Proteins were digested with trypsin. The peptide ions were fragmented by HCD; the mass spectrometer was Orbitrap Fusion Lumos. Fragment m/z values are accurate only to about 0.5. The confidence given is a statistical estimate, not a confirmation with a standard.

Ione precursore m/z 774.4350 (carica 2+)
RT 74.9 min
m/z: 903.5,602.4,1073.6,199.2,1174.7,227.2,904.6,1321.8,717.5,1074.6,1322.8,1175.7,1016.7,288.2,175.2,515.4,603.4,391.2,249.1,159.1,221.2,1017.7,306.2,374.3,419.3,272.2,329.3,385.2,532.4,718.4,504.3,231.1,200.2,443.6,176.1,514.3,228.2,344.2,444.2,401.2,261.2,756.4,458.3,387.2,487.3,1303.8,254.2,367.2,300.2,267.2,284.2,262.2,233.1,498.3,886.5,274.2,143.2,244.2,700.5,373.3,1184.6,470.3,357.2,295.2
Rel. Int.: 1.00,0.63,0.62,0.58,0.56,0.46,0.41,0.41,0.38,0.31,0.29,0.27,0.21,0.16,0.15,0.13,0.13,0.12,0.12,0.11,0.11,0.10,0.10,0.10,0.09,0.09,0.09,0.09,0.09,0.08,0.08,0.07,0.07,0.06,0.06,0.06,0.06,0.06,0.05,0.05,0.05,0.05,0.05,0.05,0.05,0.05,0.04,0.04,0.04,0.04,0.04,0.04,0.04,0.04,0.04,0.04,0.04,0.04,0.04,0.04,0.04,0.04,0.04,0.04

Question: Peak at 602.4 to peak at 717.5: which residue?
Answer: The distance between the peaks is 115.1, which fits the residue mass of aspartate (D), 115.0.

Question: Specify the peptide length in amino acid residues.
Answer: Residue count: 14.

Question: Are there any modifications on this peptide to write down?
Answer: None to report.

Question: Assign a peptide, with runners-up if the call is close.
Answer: LLFTGIWDSGALVR (prob. 0.99)

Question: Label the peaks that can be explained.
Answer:
immonium W 159.1
y1 175.2
a2 199.2
b2 227.2
y2 274.2
b3 374.3
y3 387.2
y5-NH3 498.3
a5 504.3
b5-H2O 514.3
y5 515.4
b5 532.4
y6 602.4
y6 isotope 603.4
y7-NH3 700.5
y7 717.5
y7 isotope 718.4
y8-NH3 886.5
y8 903.5
y8 isotope 904.6
y9 1016.7
y9 isotope 1017.7
y10 1073.6
y10 isotope 1074.6
y11 1174.7
y11 isotope 1175.7
y12-H2O 1303.8
y12 1321.8
y12 isotope 1322.8

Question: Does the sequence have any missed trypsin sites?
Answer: No missed sites.

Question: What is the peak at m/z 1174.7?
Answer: mz=1174.7; ion=y11; description=the last 11 residues (TGIWDSGALVR), charge 1+